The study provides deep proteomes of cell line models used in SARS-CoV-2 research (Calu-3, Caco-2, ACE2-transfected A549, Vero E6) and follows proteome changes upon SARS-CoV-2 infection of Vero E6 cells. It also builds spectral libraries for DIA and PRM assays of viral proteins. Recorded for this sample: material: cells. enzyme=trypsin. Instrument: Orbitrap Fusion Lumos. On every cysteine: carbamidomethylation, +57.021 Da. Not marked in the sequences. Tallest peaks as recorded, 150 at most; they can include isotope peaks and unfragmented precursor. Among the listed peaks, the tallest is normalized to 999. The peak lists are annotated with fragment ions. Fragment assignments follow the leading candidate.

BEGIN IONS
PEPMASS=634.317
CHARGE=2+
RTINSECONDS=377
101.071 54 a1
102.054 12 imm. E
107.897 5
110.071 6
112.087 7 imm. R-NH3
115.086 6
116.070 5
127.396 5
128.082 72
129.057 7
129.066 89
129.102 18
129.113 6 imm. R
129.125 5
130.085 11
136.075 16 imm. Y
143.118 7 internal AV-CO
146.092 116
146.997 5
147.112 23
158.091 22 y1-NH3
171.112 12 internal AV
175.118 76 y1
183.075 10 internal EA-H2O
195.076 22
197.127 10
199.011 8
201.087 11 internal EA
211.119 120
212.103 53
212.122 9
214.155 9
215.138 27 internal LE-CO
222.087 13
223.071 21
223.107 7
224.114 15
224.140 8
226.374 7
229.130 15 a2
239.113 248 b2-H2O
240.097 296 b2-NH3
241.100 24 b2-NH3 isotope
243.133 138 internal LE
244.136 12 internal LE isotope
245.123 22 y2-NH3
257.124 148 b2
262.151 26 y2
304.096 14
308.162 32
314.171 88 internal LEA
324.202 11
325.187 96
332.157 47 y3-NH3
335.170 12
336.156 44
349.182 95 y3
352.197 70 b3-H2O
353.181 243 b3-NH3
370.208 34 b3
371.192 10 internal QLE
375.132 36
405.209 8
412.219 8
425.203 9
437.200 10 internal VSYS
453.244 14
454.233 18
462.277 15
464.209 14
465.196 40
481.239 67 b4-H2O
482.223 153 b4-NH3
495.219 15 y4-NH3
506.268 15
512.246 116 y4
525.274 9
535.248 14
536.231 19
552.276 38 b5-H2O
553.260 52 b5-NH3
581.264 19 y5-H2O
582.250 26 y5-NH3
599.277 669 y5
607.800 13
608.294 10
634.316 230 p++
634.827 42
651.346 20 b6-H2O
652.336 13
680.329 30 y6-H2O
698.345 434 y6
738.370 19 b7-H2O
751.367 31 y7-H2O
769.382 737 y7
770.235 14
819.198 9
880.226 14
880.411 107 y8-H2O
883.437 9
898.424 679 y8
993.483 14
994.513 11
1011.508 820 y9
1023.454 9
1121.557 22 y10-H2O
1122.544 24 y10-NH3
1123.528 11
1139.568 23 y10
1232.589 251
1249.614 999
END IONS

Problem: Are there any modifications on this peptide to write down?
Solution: No reportable modification.

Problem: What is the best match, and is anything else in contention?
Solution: QQLEAVSYSSR [confident]

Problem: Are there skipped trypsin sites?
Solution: The peptide contains none.

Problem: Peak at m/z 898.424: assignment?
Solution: m/z 898.424 = y8; the last 8 residues (EAVSYSSR), charge 1+.

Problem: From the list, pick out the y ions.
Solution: y1, y2, y3, y4, y5, y6, y7, y8, y9 and y10.